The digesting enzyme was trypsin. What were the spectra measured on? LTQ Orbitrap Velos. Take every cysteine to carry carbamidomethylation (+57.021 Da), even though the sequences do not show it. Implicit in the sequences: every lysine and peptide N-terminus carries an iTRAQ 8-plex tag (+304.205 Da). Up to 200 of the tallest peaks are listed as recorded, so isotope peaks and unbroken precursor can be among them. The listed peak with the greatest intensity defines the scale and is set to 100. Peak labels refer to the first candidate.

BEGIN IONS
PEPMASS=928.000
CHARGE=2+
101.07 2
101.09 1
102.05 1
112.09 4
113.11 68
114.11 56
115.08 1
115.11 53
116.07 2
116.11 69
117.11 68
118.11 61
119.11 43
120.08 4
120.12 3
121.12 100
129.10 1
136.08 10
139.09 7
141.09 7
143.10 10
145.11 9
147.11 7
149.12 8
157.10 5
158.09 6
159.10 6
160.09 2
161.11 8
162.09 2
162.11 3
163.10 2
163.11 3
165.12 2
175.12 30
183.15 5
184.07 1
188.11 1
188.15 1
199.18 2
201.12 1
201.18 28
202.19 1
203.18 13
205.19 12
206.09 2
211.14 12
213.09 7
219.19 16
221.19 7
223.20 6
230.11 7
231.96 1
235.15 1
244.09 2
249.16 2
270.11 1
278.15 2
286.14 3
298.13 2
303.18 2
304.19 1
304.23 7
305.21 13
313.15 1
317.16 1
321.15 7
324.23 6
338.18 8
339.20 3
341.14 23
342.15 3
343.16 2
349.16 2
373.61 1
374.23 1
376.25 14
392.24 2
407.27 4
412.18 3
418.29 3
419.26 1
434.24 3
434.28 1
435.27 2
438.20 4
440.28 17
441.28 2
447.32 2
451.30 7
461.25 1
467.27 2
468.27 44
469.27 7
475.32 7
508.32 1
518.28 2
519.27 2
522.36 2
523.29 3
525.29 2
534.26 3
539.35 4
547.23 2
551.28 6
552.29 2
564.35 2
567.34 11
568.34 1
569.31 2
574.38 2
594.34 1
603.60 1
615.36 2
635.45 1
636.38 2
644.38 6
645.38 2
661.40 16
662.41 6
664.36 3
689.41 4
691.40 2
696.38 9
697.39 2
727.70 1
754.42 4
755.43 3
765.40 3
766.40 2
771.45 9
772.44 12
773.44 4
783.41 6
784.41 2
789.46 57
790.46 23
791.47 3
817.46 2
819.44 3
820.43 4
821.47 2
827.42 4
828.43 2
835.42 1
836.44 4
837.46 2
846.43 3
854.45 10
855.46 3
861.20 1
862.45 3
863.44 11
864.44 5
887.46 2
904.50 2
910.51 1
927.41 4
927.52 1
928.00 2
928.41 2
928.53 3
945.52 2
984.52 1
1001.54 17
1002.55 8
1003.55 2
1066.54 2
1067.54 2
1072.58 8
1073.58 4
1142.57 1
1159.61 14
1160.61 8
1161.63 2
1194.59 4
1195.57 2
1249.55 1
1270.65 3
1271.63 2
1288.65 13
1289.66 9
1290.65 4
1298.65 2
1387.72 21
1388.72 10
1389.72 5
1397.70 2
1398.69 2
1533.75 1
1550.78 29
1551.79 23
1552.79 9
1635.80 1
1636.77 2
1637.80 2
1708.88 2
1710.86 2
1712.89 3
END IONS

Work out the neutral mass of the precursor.
1853.985 Da, calculated as (m/z − 1.00728) × 2.

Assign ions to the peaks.
121.12  tag reporter
116.11  tag reporter
117.11  tag reporter
113.11  tag reporter
118.11  tag reporter
789.46  y(6)
114.11  tag reporter
115.11  tag reporter
468.27  b(1)
119.11  tag reporter
175.12  y(1)
341.14  int. PDQ
790.46  y(6) isotope
1387.72  y(12)
440.28  a(1)
1001.54  y(8)
661.40  y(5)
1159.61  y(10)
1288.65  y(11)
772.44  y(6)-NH3
211.14  int. PL
567.34  b(2)
854.45  b(5)
136.08  imm(Y)
1388.72  y(12) isotope
1289.66  y(11) isotope
696.38  b(3)
1002.55  y(8) isotope
1072.58  y(9)
1160.61  y(10) isotope
338.18  y(2)
213.09  int. PD
321.15  y(2)-NH3
469.27  b(1) isotope
662.41  y(5) isotope
783.41  b(4)
644.38  y(5)-NH3
324.23  int. PLI
158.09  y(1)-NH3
551.28  int. PDQPL
183.15  int. PL-CO
1389.72  y(12) 2nd isotope
836.44  b(5)-H2O
773.44  y(6)-NH3 isotope
1073.58  y(9) isotope
112.09  imm(R-NH3)
539.35  a(2)
1194.59  b(8)
438.20  int. PDQP
791.47  y(6) 2nd isotope
412.18  int. APDQ
339.20  int. QPL
120.12  tag reporter
1270.65  y(11)-H2O
765.40  b(4)-H2O
342.15  int. PDQ isotope
755.43  a(4)
434.24  y(3)-NH3
552.29  int. PDQPL isotope
101.07  imm(Q)
1003.55  y(8) 2nd isotope
928.00  prec++
244.09  int. DQ
1161.63  y(10) 2nd isotope
1066.54  b(7)
1271.63  y(11)-NH3
784.41  b(4) isotope
645.38  y(5)-NH3 isotope
441.28  a(1) isotope
904.50  y(7)
887.46  y(7)-NH3
697.39  b(3) isotope
564.35  y(4)
766.40  b(4)-H2O isotope
1067.54  b(7) isotope
102.05  imm(E)
984.52  y(8)-NH3
568.34  b(2) isotope
1142.57  y(10)-NH3

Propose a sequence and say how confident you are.
YVESAPDQPLIYR
Assignment confidence: almost certain, 99%

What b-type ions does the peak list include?
b1, b2, b3, b4, b5, b7 and b8.

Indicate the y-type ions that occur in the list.
y1, y2, y4, y5, y6, y7, y8, y9, y10, y11 and y12.

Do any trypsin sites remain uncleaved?
No missed cleavages.

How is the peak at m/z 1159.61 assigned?
m/z 1159.61 is identified as y(10), representing the last 10 residues (SAPDQPLIYR), charge 1+.